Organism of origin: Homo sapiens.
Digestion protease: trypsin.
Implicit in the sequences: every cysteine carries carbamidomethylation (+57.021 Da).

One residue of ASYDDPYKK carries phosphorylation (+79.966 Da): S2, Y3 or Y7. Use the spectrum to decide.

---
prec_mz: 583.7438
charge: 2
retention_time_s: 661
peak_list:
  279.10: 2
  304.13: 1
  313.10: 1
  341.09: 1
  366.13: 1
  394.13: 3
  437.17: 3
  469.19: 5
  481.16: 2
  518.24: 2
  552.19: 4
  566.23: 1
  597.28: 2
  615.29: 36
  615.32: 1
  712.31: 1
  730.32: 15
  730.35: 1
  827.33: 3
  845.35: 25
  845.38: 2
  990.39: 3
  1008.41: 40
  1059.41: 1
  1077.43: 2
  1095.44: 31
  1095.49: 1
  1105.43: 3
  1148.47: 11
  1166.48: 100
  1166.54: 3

Site = Y7; peptide = ASYDDPY[Phospho]KK. The assignment to Y7 agrees with y4 at 615.29, y5 at 730.32 and y6 at 845.35, while the assignment to Y3 does not. Looking at y4 at 615.29, y6 at 845.35 and y7 at 1008.41, the match is with Y7, not with S2.

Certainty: 0.99
Fragment assignments:
1166.48,precursor
1008.41,y7
615.29,y4
1095.44,y8
845.35,y6
730.32,y5
469.19,internal-PY[Phospho]K
552.19,b5
827.33,y6-H2O
990.39,y7-H2O
394.13,internal-YDD
437.17,b4
1077.43,y8-H2O
597.28,y4-H2O
518.24,y3
279.10,internal-YD
481.16,internal-SYDD
712.31,y5-H2O
366.13,internal-SYD
341.09,internal-PY[Phospho]
304.13,b3-H2O
313.10,internal-PY[Phospho]-CO